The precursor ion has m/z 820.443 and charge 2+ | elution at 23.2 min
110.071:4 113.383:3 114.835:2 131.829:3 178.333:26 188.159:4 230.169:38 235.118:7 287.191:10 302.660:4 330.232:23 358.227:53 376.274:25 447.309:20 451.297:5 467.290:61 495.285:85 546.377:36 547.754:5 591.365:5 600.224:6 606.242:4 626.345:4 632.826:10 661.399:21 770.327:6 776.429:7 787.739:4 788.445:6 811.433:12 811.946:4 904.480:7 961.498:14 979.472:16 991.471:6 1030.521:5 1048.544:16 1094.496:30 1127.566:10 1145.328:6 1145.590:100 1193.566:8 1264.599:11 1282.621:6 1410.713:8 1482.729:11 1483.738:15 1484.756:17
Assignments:
y1	376.274
y2	447.309
y3	546.377
y4	661.399
y5	776.429
y7	904.480
y8	961.498
y9	1048.544
y10	1145.590
b1	287.191
b2	358.227
b3	495.285
b9	979.472
b10	1094.496
b10(2+)	547.754
b11	1193.566
b12	1264.599
y9-H2O	1030.521
y11-H2O(2+)	632.826
a2	330.232
a3	467.290
precursor-H2O(2+)	811.433
internal HP	235.118
imm. H	110.071
tag ion	230.169
Best candidate: (+229.16)-GAHPSGGADDVAK(+229.16) (99%)
Formula: C64[13C]8H116N18[15N]2O23
Monoisotopic mass: 1638.8731 Da
Cleavages seen: 11 of 12
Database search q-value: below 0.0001
Source protein: Cytoskeleton-associated protein 4 (CKAP4, Q07065)
Location: 22-34
Taxon: Homo sapiens
Residues the ladder does not order: G7-A8

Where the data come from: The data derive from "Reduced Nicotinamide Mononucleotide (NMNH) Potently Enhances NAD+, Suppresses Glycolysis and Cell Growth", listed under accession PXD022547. Derived from Homo sapiens. Recorded for this sample: material: cultured cells. Digest: trypsin. Mass spectrometer: Orbitrap Fusion Lumos. Fragmentation method: HCD.